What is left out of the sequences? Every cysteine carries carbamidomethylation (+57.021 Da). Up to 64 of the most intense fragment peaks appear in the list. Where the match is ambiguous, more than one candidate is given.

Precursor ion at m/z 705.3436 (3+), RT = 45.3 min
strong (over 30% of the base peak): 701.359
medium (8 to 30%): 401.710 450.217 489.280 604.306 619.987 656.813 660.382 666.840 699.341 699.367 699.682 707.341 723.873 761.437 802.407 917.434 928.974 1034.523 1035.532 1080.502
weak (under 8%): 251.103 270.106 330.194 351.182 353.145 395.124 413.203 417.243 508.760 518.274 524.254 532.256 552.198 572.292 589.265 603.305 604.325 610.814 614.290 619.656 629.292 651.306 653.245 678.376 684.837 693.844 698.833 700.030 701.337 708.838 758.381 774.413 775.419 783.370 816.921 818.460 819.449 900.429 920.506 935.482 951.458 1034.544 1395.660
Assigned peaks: y5 at 489.280, y6 +D at 604.306, y7 +P at 701.359, y7(2+) at 351.182, y8 +T at 802.407, y8(2+) at 401.710, y9 +D at 917.434, y10 +Y at 1080.502, b6 at 660.382, b7 +T at 761.437, b8 +G at 818.460, b10 +TD at 1034.523, b12(2+) +YD at 656.813, b13(2+) +T at 707.341, y9-H2O(2+) at 450.217, y11-H2O(2+) at 589.265, b3-H2O at 330.194, b10-H2O(2+) at 508.760, b13-H2O at 1395.660, b13-NH3(2+) at 698.833, parent-H2O(3+) at 699.341, parent-H2O(3+) M+1 at 699.682, b10 M+1 at 1035.532
Top candidate: LPHVNVTGTDYDTPDGTGVR - fairly confident
Molecular formula: C90H140N26O33
Theoretical neutral mass: 2113.0076 Da
Observed mass: 2113.009 Da
Residues whose order the peaks leave open: L1-V6, T9-D10, G16-R20

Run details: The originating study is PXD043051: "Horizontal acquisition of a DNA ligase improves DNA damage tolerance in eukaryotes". The sample derives from Adineta vaga. The sample: material: whole animal soluble protein extract. The proteins were cleaved with trypsin. Acquisition was done on timsTOF Pro.